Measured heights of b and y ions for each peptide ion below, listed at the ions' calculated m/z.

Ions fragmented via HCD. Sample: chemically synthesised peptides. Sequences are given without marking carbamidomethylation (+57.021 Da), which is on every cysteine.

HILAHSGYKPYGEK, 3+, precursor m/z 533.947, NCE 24
* 147.113 [12] = y1
* 251.150 [32] = b2
* 286.669 [15] = b5(2+)
* 330.185 [12] = b6(2+)
* 364.234 [4] = b3
* 435.271 [4] = b4
* 440.227 [3] = b8(2+)
* 496.240 [3] = y4
* 504.275 [11] = b9(2+)
* 514.756 [25] = y9(2+)
* 572.330 [9] = b5
* 583.285 [10] = y10(2+)
* 593.293 [12] = y5
* 618.804 [10] = y11(2+)
* 675.346 [100] = y12(2+)
* 721.388 [3] = y6
* 727.365 [17] = b13(2+)
* 731.888 [33] = y13(2+)
* 941.473 [7] = y8
* 1028.505 [11] = y9

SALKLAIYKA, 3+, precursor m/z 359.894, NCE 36
* 159.076 [35] = b2
* 218.150 [100] = y2
* 272.160 [8] = b3
* 381.213 [55] = y3
* 400.255 [4] = b4
* 403.760 [2] = y7(2+)
* 494.297 [13] = y4
* 513.340 [15] = b5
* 565.334 [14] = y5
* 584.377 [8] = b6
* 678.419 [9] = y6
* 806.513 [4] = y7

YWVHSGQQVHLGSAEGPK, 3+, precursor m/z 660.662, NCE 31
* 147.113 [4] = y1
* 244.166 [20] = y2
* 301.187 [43] = y3
* 350.150 [84] = b2
* 429.698 [2] = b7(2+)
* 430.230 [7] = y4
* 448.235 [27] = y9(2+)
* 449.218 [7] = b3
* 493.728 [7] = b8(2+)
* 497.769 [2] = y10(2+)
* 501.267 [6] = y5
* 586.277 [9] = b4
* 588.299 [9] = y6
* 611.791 [17] = b10(2+)
* 625.828 [2] = y12(2+)
* 645.320 [73] = y7
* 654.339 [22] = y13(2+)
* 668.333 [3] = b11(2+)
* 673.309 [6] = b5
* 696.844 [2] = b12(2+)
* 697.855 [79] = y14(2+)
* 740.360 [4] = b13(2+)
* 758.404 [63] = y8
* 766.384 [100] = y15(2+)
* 815.918 [44] = y16(2+)
* 840.400 [4] = b15(2+)
* 858.389 [6] = b7
* 868.911 [3] = b16(2+)
* 895.463 [50] = y9
* 908.958 [2] = y17(2+)
* 986.448 [13] = b8
* 994.532 [10] = y10
* 1085.516 [16] = b9
* 1122.590 [5] = y11
* 1307.670 [5] = y13
* 1394.702 [9] = y14

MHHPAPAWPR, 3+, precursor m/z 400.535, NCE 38
* 175.119 [47] = y1
* 203.586 [3] = b3(2+)
* 252.113 [6] = b4(2+)
* 269.107 [49] = b2
* 272.172 [48] = y2
* 313.674 [9] = y5(2+)
* 406.166 [100] = b3
* 458.251 [29] = y3
* 529.288 [55] = y4
* 574.255 [8] = b5
* 626.341 [73] = y5
* 697.378 [6] = y6
* 794.431 [15] = y7

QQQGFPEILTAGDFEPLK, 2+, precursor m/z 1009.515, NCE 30
* 147.113 [10] = y1
* 257.124 [36] = b2
* 260.197 [5] = y2
* 357.250 [72] = y3
* 385.183 [12] = b3
* 442.204 [10] = b4
* 486.292 [10] = y4
* 589.273 [15] = b5
* 633.361 [24] = y5
* 715.382 [8] = y13(2+)
* 748.388 [7] = y6
* 805.409 [24] = y7
* 876.446 [23] = y8
* 977.494 [36] = y9
* 1090.578 [32] = y10
* 1203.662 [14] = y11
* 1332.705 [6] = y12
* 1429.757 [100] = y13
* 1576.826 [4] = y14
* 1633.847 [10] = y15

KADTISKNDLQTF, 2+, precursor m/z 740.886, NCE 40
* 166.086 [100] = y1
* 200.139 [13] = b2
* 267.134 [44] = y2
* 315.166 [47] = b3
* 416.214 [17] = b4
* 487.251 [18] = b9(2+)
* 529.298 [31] = b5
* 616.330 [15] = b6
* 641.320 [7] = y11(2+)
* 973.495 [11] = b9

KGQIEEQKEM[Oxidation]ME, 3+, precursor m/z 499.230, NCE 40
* 148.060 [100] = y1
* 186.124 [16] = b2
* 278.658 [2] = b5(2+)
* 279.101 [18] = y2
* 314.182 [44] = b3
* 343.179 [2] = b6(2+)
* 407.209 [1] = b7(2+)
* 426.136 [4] = y3
* 427.266 [62] = b4
* 471.256 [2] = b8(2+)
* 535.777 [37] = b9(2+)
* 556.309 [28] = b5
* 609.295 [14] = b10(2+)
* 683.274 [7] = y5
* 685.352 [15] = b6
* 811.332 [3] = y6
* 813.410 [19] = b7
* 941.505 [5] = b8

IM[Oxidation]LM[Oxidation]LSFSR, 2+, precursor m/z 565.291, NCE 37
* 175.119 [28] = y1
* 261.127 [90] = b2
* 262.151 [12] = y2
* 374.211 [23] = b3
* 378.689 [2] = y6(2+)
* 409.219 [21] = y3
* 435.231 [8] = y7(2+)
* 496.251 [72] = y4
* 508.749 [2] = y8(2+)
* 521.246 [6] = b4
* 609.336 [100] = y5
* 756.371 [49] = y6
* 869.455 [53] = y7
* 1016.490 [7] = y8

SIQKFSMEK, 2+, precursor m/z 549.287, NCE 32
* 147.113 [51] = y1
* 201.123 [56] = b2
* 276.155 [22] = y2
* 329.182 [18] = b3
* 385.199 [3] = y6(2+)
* 407.196 [18] = y3
* 449.229 [23] = y7(2+)
* 457.277 [4] = b4
* 476.234 [5] = b8(2+)
* 494.228 [51] = y4
* 505.771 [15] = y8(2+)
* 641.296 [95] = y5
* 691.377 [8] = b6
* 769.391 [94] = y6
* 822.418 [5] = b7
* 897.450 [100] = y7
* 951.460 [6] = b8
* 1010.534 [1] = y8

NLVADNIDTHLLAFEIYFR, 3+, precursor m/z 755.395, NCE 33
* 175.119 [21] = y1
* 228.134 [100] = b2
* 322.187 [11] = y2
* 327.203 [57] = b3
* 485.251 [22] = y3
* 513.267 [4] = b5
* 598.335 [26] = y4
* 654.859 [11] = y10(2+)
* 705.382 [16] = y11(2+)
* 727.377 [16] = y5
* 762.896 [13] = y12(2+)
* 819.438 [8] = y13(2+)
* 874.446 [38] = y6
* 876.459 [31] = y14(2+)
* 933.973 [18] = y15(2+)
* 945.483 [71] = y7
* 969.491 [86] = y16(2+)
* 1019.026 [65] = y17(2+)
* 1058.567 [88] = y8
* 1171.651 [55] = y9
* 1308.710 [30] = y10
* 1409.758 [15] = y11
* 1524.785 [20] = y12

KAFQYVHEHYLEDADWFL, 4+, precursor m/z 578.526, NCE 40
* 132.102 [39] = y1
* 159.094 [100] = imm. W
* 200.139 [3] = b2
* 279.170 [9] = y2
* 347.208 [2] = b3
* 435.212 [1] = b10(3+)
* 465.250 [2] = y3
* 502.253 [2] = b8(2+)
* 570.783 [16] = b9(2+)
* 638.330 [12] = b5
* 652.315 [13] = b10(2+)
* 708.857 [5] = b11(2+)
* 737.398 [4] = b6
* 830.891 [10] = b13(2+)
* 866.410 [2] = b14(2+)
* 874.457 [5] = b7
* 923.923 [5] = b15(2+)
* 1003.500 [5] = b8
* 1140.558 [3] = b9